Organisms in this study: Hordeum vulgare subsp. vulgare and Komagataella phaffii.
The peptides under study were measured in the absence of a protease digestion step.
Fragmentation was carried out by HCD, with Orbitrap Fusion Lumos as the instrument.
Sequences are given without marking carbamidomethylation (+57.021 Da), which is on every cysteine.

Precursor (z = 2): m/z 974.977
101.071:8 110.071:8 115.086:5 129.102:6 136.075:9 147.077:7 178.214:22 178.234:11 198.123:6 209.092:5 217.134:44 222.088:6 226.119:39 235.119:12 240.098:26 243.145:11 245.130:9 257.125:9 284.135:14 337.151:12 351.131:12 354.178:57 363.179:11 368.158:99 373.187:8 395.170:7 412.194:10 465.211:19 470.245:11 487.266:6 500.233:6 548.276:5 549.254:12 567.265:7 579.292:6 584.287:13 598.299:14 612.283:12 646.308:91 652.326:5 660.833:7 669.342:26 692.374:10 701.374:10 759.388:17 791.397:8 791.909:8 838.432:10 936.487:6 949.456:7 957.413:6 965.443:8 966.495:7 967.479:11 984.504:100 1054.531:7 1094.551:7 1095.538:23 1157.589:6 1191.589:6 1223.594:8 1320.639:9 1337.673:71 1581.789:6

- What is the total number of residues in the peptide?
  Its length is 16 residues.

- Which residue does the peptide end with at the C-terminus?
  The residue is glutamine (Q).

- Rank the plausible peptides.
  [Gln->pyro-Glu]-QQQPFPQQPQLPHQHQ
ID confidence: very high, 99%

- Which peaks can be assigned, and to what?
  101.07: immonium Q, 110.07: immonium H, 147.08: y1, 198.12: internal-QP-CO, 217.13: internal-PF-CO, 222.09: b2-H2O, 226.12: internal-QP, 235.12: internal-PH, 240.10: b2, 245.13: internal-PF, 257.13: internal-QQ, 284.14: y2, 351.13: b3-NH3, 354.18: internal-QQP, 363.18: internal-PHQ, 368.16: b3, 373.19: internal-QPF, 395.17: y3-NH3, 412.19: y3, 465.21: b4, 470.25: internal-QPFP, 548.28: y9-NH3 2+, 549.25: y4, 579.29: internal-PQQPQ, 584.29: a5, 598.30: internal-PFPQQ, 612.28: b5, 646.31: y5, 660.83: y11-NH3 2+, 669.34: y11 2+, 692.37: internal-PQQPQL, 701.37: internal-PQLPHQ, 759.39: y6, 791.40: y13 2+, 965.44: b8, 967.48: y8-NH3, 984.50: y8, 1095.54: y9-NH3, 1223.59: y10-NH3, 1320.64: y11-NH3, 1337.67: y11, 1581.79: y13